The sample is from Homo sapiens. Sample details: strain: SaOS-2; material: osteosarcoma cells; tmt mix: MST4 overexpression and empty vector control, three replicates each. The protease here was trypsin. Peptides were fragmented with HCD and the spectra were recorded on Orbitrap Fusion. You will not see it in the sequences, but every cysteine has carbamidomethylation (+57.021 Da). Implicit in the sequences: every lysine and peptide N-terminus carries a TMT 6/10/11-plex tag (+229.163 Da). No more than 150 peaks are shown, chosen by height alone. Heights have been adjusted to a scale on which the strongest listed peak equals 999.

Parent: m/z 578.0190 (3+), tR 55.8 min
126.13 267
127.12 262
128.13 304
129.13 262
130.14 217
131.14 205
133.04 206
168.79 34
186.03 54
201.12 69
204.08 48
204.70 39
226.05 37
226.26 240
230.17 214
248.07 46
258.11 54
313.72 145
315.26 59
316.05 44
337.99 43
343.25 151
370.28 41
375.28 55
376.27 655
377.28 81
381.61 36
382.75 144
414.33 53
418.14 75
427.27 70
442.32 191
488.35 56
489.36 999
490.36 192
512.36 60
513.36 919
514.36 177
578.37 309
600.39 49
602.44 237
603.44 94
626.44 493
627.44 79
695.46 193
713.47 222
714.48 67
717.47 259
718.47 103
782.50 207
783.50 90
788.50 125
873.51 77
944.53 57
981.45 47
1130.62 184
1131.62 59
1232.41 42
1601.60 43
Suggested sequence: IVAISCAADILK
Assignment confidence: very high, 99%
Mods: only the fixed ones | Precursor mass error: -1.1 ppm | Cleavages seen: 11 of 11 | Measured neutral mass: 1731.035 Da
Peak identities: tag reporter (126.13) | tag reporter (127.12) | tag reporter (128.13) | tag reporter (129.13) | tag reporter (130.14) | tag reporter (131.14) | immonium C(cam) (133.04) | internal IS (201.12) | tag ion (230.17) | internal SC (248.07) | internal AAD (258.11) | a1 (315.26) | b1 (343.25) | y1 (376.27) | y1 13C (377.28) | a2 (414.33) | internal CAAD (418.14) | b2 (442.32) | y2 (489.36) | y2 13C (490.36) | b3 (513.36) | b3 13C (514.36) | y3 (602.44) | y3 13C (603.44) | b4 (626.44) | b4 13C (627.44) | b5-18 (695.46) | b5 (713.47) | b5 13C (714.48) | y4 (717.47) | y4 13C (718.47) | y5 (788.50) | b6 (873.51) | b7 (944.53)